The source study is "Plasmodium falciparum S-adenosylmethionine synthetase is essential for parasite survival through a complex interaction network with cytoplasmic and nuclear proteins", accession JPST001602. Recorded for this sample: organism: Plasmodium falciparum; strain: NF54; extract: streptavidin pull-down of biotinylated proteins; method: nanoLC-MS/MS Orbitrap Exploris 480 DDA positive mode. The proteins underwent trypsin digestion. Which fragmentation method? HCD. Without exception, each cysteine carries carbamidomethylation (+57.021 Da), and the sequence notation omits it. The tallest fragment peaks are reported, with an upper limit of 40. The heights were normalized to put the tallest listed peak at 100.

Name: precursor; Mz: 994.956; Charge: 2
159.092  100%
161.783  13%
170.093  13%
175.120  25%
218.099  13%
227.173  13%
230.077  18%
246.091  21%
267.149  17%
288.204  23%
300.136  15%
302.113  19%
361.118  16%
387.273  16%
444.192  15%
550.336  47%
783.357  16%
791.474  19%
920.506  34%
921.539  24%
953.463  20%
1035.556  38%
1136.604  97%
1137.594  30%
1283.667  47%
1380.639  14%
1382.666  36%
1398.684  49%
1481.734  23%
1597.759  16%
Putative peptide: AAWDM[Oxidation]DFTDEQIYVLR
Match confidence: 99%
Close rivals: -
Mods: oxidation on M5 | Backbone bonds with an ion: 11 of 15 | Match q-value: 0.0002 | Measured neutral mass: 1987.897 Da | Order not shown by the fragments: A1-D4, Q11-I12
Fragment annotation:
175.120 → y1 +R
288.204 → y2 +L
387.273 → y3 +V
550.336 → y4 +Y
791.474 → y6 +QI
920.506 → y7 +E
1035.556 → y8 +D
1136.604 → y9 +T
1283.667 → y10 +F
1398.684 → y11 +D
444.192 → b4
1481.734 → y12-64
302.113 → internal-WD
159.092 → immonium W